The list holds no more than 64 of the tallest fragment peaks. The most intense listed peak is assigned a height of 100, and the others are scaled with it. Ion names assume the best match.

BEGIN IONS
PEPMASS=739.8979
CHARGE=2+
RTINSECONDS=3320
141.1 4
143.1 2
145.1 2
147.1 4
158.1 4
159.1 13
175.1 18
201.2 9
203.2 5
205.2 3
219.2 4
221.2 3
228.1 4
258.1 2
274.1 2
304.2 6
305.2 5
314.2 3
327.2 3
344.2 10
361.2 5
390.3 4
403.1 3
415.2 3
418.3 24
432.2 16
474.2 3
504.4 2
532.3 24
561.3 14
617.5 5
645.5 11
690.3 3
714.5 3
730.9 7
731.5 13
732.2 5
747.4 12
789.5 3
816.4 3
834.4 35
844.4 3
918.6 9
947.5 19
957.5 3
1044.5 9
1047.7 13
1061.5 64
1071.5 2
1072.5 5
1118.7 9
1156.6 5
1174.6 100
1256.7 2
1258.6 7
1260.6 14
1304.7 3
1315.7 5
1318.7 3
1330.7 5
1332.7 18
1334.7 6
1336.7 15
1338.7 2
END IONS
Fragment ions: [(158.1, "y1-NH3"), (159.1, "imm(W)"), (175.1, "y1"), (344.2, "y2-NH3"), (361.2, "y2"), (390.3, "a1"), (415.2, "y3-NH3"), (418.3, "b1"), (432.2, "y3"), (474.2, "y8 2+"), (504.4, "a2"), (532.3, "b2"), (561.3, "y4"), (617.5, "a3"), (645.5, "b3"), (690.3, "y5"), (714.5, "b4-H2O"), (730.9, "precursor-H2O 2+"), (747.4, "y6"), (789.5, "b5"), (816.4, "y7-H2O"), (834.4, "y7"), (918.6, "b6"), (947.5, "y8"), (1044.5, "y9-NH3"), (1047.7, "b7"), (1061.5, "y9"), (1118.7, "b8"), (1304.7, "b9")]
Proposed sequence: (itraq8)-LNISGEEAWR (prob. 0.99)
Error: -1.3 ppm
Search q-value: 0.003
Precursor neutral mass: 1477.781 Da
Stretches of unproven order: none

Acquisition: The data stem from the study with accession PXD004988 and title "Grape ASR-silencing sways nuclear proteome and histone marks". The sample was obtained from Vitis vinifera. Proteolytic enzyme: trypsin. Instrument used: LTQ Orbitrap Velos. Fragment masses are of low resolution, good to about 0.5 m/z.